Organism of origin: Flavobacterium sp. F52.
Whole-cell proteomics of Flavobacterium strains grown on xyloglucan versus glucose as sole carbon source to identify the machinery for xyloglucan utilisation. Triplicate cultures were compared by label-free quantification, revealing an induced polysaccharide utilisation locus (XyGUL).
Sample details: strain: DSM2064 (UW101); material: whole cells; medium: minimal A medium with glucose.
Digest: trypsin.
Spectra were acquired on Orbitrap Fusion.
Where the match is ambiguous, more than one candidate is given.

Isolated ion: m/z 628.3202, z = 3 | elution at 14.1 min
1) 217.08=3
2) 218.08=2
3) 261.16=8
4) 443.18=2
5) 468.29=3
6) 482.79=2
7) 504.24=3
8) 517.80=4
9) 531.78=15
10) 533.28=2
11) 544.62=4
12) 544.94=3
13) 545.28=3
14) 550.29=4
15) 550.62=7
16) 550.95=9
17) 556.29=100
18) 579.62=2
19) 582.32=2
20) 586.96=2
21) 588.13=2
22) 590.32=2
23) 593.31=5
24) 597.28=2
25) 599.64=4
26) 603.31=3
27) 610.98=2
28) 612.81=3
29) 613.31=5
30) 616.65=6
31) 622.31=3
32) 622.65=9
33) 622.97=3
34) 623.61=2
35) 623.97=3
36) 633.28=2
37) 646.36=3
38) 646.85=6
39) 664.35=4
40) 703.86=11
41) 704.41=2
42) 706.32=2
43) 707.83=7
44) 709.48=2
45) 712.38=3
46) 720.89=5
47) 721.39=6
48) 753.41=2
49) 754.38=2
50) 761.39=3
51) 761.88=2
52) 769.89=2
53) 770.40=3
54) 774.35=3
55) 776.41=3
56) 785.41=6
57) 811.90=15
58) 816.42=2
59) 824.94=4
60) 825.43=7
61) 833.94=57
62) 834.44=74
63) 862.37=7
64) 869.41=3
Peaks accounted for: 217.08 = b(2); 261.16 = y(2); 443.18 = b(4); 504.24 = y(4); 556.29 = y(14)³⁺; 590.32 = b(10)²⁺; 622.31 = parent-H2O³⁺; 622.65 = parent-NH3³⁺; 633.28 = y(5); 664.35 = y(11)²⁺; 712.38 = y(12)-NH3²⁺; 720.89 = y(12)²⁺; 721.39 = y(12)²⁺+i; 754.38 = b(13)²⁺; 776.41 = y(13)-H2O²⁺; 785.41 = y(13)²⁺; 811.90 = b(14)²⁺; 824.94 = y(14)-H2O²⁺; 825.43 = y(14)-NH3²⁺; 833.94 = y(14)²⁺; 834.44 = y(14)²⁺+i
Suggested sequence: SEPEIKREPIAEQDNK
Match confidence: 0.99
Modifications: none; Elemental formula: C79H131N23O30; Calculated mass: 1881.9432 Da; Error: -2.4 ppm; Share of listed intensity explained: 66%; Bond coverage: 9 of 15; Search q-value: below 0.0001; Measured neutral mass: 1881.939 Da; Stretches of unproven order: S1-E2, K6-I10, N15-K16